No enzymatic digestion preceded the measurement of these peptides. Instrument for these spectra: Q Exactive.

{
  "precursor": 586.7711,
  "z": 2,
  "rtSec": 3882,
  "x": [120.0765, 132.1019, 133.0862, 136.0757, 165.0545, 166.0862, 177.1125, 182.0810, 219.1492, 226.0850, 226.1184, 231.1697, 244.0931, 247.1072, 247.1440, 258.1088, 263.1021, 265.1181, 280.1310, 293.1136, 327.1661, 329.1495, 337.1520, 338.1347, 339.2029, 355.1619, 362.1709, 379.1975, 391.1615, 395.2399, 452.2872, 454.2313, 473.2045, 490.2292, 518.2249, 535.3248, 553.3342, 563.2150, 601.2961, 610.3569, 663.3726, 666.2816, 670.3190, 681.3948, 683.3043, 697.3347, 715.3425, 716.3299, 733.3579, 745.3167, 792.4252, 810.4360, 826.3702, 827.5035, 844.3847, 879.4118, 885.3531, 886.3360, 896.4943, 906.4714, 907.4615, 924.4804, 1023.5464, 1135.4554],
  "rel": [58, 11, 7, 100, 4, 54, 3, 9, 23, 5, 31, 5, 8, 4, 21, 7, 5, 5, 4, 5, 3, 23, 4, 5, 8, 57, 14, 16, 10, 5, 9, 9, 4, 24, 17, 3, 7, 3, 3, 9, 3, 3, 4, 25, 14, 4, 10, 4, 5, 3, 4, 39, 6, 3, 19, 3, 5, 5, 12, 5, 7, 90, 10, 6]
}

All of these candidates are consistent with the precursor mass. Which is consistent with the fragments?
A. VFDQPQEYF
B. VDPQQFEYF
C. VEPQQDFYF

A

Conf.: secure, 99%
Peak labels: 136.0757 immonium Y, 355.1619 int(PQE), 166.0862 y1, 490.2292 b4, 219.1492 a2, 329.1495 y2, 247.1440 b2, 844.3847 b7, 518.2249 int(PQEY), 362.1709 b3, 683.3043 y5, 391.1615 int(FDQ), 715.3425 b6, 826.3702 b7-H2O, 697.3347 b6-H2O, 337.1520 int(PQE-H2O), 473.2045 b4-NH3, 666.2816 y5-NH3